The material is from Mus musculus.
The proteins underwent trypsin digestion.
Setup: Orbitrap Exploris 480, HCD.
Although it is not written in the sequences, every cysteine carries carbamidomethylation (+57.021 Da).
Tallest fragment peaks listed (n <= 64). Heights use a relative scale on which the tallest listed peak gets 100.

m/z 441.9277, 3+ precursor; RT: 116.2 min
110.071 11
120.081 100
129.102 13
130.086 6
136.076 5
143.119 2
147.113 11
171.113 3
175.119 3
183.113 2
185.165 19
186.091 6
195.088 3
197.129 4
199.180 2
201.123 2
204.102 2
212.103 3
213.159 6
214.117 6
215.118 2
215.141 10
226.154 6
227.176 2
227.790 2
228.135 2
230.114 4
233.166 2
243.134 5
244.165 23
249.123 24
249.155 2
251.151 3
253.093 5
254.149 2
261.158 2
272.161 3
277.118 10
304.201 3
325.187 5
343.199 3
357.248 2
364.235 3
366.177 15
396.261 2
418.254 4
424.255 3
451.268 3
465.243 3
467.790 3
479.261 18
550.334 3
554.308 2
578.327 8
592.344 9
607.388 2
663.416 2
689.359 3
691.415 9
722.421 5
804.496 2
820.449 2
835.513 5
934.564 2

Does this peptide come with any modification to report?
No modification to report.

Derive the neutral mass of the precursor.
1322.761 Da, the result of (m/z minus 1.00728) times 3.

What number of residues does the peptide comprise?
Number of residues: 11.

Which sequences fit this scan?
FELVIDHLIPK
Probability correct: 0.99
Competing matches: -

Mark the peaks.
imm(H) (110.071); imm(F) (120.081); y1-H2O (129.102); y1-NH3 (130.086); y1 (147.113); int LV-CO (185.165); int LI-CO (199.180); int LV (213.159); y2-H2O (226.154); int LI (227.176); int EL (243.134); y2 (244.165); a2 (249.123); int HL (251.151); int DH (253.093); b2 (277.118); y5²⁺ (304.201); y3 (357.248); int HLI (364.235); int IDH (366.177); y7²⁺ (418.254); int VIDH (465.243); y8²⁺ (467.790); int IDHL (479.261); y5 (607.388); y6 (722.421); y7 (835.513); y8 (934.564)

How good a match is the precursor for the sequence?
The calculated value is m/z 441.9272, and the resulting error is +1.1 ppm.

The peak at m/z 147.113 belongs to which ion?
mz=147.113; ion=y1; description=the last residue (K), charge 1+